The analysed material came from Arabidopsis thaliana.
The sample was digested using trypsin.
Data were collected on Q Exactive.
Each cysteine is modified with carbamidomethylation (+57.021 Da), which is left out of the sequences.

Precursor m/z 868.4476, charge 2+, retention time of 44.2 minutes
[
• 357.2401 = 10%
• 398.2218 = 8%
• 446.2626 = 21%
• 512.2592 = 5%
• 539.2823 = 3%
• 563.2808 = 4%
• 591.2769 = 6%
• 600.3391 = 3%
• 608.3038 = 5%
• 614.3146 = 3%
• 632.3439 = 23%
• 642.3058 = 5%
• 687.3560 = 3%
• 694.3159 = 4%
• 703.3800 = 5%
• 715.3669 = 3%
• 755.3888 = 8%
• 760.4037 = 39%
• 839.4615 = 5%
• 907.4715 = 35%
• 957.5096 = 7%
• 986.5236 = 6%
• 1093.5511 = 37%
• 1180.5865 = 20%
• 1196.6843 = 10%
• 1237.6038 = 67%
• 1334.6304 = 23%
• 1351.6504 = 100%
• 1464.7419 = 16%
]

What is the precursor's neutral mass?
By the relation M = (m/z − 1.00728) × 2, M is 1734.881 Da.

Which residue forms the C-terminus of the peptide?
K = lysine.

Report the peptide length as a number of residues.
Its length is 16 residues.

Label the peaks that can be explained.
446.2626: y4; 632.3439: y5 +W; 703.3800: y6 +A; 760.4037: y7 +G; 907.4715: y8 +F; 1093.5511: y9 +W; 1180.5865: y10 +S; 1237.6038: y11 +G; 1351.6504: y12 +N; 1464.7419: y13 +I; 1334.6304: y12-NH3; 539.2823: b6-NH3

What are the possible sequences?
LSAINGSWFGAWGLEK
Probability correct: 99%
Alternatives: none in contention

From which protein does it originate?
Long chain acyl-CoA synthetase 9, chloroplastic (LACS9, Q9CAP8), residues 383 to 398 (not unique: other genes encoding it, 1).